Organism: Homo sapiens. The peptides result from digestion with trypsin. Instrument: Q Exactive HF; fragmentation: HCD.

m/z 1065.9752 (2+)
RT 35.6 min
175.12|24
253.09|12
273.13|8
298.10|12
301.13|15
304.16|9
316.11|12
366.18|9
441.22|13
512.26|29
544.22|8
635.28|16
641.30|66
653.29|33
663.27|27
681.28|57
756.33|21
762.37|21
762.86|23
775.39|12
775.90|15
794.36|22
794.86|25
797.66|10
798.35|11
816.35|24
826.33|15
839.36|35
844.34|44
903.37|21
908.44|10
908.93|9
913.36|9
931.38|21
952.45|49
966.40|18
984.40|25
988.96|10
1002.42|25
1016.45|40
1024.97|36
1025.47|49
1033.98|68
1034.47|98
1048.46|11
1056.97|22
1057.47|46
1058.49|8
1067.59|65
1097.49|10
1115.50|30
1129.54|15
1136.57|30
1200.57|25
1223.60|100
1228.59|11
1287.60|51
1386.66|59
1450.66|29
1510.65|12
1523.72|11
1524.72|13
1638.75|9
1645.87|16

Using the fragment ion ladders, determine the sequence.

The neutral mass is 2129.936 Da for the 2+ precursor at m/z 1065.9752.

y ions read from the C-terminal end; the starting point is water plus a proton (19.018):
y1 175.12: +156.10 = R
y2 304.16: +129.04 = E
y3 441.22: +137.06 = H
y4 512.26: +71.04 = A
y5 641.30: +129.04 = E
y6 756.33: +115.03 = D
y7 903.37: +147.04 = M(+15.99)
y8 1016.45: +113.08 = L/I
y9 1129.54: +113.09 = L/I
y10 1200.57: +71.03 = A
y11 1287.60: +87.03 = S
y12 1450.66: +163.06 = Y
The gap from the last y ion to the whole peptide (MH+) is 680.28, which corresponds to unidentified residues

b series, N-terminal residue first, counted from a proton (1.007):
b 316.11: +315.10 = perhaps E + W (order unknown)
b 544.22: +228.11 = perhaps D + L/I, or E + V, or M + P (order unknown)
b 681.28: +137.06 = H
b 844.34: +163.06 = Y
b 931.38: +87.04 = S
b 1002.42: +71.04 = A
b 1115.50: +113.08 = L/I
b 1228.59: +113.09 = L/I

The steps fix [315.10][228.11]HYSALLM(ox)DEAHER, where a mass stands for residues that they leave open. L stands for leucine or isoleucine, which have the same mass.

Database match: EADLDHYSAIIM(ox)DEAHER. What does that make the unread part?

The gap of 315.10 is EAD, calculated 315.107.
The gap of 228.11 is LD, calculated 228.111.
The peptide's calculated mass is 2129.932 Da.

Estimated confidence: 99%
Marked peaks: y_1 at 175.12, int. DH at 253.09, int. HY-CO at 273.13, b_3-H2O at 298.10, int. HY at 301.13, y_2 at 304.16, b_3 at 316.11, int. LDH at 366.18, y_3 at 441.22, y_4 at 512.26, b_5 at 544.22, y_5 at 641.30, a_6 at 653.29, b_6-H2O at 663.27, b_6 at 681.28, y_6 at 756.33, y_13-CH4SO++ at 762.37, y_13-CH4SO++ iso1 at 762.86, y_13++ at 794.36, y_13++ iso1 at 794.86, a_7 at 816.35, b_7-H2O at 826.33, y_7-CH4SO at 839.36, b_7 at 844.34, y_7 at 903.37, b_8-H2O at 913.36, b_8 at 931.38, y_8-CH4SO at 952.45, b_9-H2O at 984.40, b_9 at 1002.42, y_8 at 1016.45, precursor-CH4SO++ at 1033.98, precursor-CH4SO++ iso1 at 1034.47, precursor-H2O++ at 1056.97, precursor-NH3++ at 1057.47, b_10-H2O at 1097.49, b_10 at 1115.50, y_9 at 1129.54, y_10-CH4SO at 1136.57, y_10 at 1200.57, y_11-CH4SO at 1223.60, b_11 at 1228.59, y_11 at 1287.60, y_12-CH4SO at 1386.66, y_12 at 1450.66, y_13-CH4SO at 1523.72, y_13-CH4SO iso1 at 1524.72, y_14-CH4SO at 1638.75